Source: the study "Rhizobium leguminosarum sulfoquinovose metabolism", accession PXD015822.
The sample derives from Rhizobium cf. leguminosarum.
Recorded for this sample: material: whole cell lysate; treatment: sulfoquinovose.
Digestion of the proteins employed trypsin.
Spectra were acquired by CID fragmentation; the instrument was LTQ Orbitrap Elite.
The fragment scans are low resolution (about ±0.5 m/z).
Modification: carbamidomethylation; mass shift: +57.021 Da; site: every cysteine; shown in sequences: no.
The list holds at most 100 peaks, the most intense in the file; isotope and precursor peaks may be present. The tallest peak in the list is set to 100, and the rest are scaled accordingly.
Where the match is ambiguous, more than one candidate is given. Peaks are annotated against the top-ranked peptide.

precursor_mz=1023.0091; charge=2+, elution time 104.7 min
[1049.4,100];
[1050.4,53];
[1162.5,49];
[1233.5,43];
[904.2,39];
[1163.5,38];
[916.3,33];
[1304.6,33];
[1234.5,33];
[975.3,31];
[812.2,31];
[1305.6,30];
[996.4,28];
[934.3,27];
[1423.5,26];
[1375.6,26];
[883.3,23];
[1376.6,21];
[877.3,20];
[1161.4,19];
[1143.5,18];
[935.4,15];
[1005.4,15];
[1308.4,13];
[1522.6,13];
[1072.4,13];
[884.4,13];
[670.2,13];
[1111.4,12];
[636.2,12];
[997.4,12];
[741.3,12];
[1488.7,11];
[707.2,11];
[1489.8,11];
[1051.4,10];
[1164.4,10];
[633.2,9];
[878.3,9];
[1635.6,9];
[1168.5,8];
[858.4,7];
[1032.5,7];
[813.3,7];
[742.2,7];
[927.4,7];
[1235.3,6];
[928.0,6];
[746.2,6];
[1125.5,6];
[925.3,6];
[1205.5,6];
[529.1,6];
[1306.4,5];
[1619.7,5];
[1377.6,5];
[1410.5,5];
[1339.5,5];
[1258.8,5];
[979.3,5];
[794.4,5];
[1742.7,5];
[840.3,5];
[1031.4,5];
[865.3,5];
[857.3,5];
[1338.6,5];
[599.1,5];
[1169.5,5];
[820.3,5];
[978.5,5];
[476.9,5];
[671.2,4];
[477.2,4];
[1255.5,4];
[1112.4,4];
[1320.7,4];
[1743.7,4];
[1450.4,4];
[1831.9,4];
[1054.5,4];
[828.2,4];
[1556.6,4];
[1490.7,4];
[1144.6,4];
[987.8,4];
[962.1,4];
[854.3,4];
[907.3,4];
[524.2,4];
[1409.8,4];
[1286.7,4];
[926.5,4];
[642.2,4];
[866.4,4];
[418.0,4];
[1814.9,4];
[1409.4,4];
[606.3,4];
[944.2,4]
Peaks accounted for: 418.0 y4, 636.2 y6 +FA, 707.2 y7 +A, 820.3 y8 +L, 877.3 y9 +G, 934.3 y10 +G, 1049.4 y11 +N(deam), 1162.5 y12 +L, 1233.5 y13 +A, 1304.6 y14 +A, 1375.6 y15 +A, 1488.7 y16 +L, 1619.7 y17 +M, 670.2 b7, 741.3 b8 +A, 812.2 b9 +A, 883.3 b10 +A, 996.4 b11 +L, 1111.4 b12 +N(deam), 1168.5 b13 +G, 1338.6 b15 +GL, 1556.6 b17 +AF, 1742.7 b19 +AD, 916.3 y10-H2O, 1031.4 y11-H2O, 794.4 b9-H2O, 865.3 b10-H2O, 529.1 a6, 642.2 a7, 671.2 b7 isotope, 742.2 b8 isotope, 813.3 b9 isotope, 878.3 y9 isotope, 884.4 b10 isotope, 935.4 y10 isotope, 997.4 b11 isotope, 1050.4 y11 isotope, 1112.4 b12 isotope, 1163.5 y12 isotope, 1169.5 b13 isotope, 1234.5 y13 isotope, 1305.6 y14 isotope, 1376.6 y15 isotope, 1489.8 y16 isotope, 1743.7 b19 isotope
Candidate sequences:
#1 APADAMLAAALN(deam)GGLAFADAGR (99%)
PTMs: deamidation on N12 | Monoisotopic mass: 2044.0048 Da | Backbone bonds with an ion: 15 of 21 | Order not fixed by the main ion series: A1-A5, A20-R22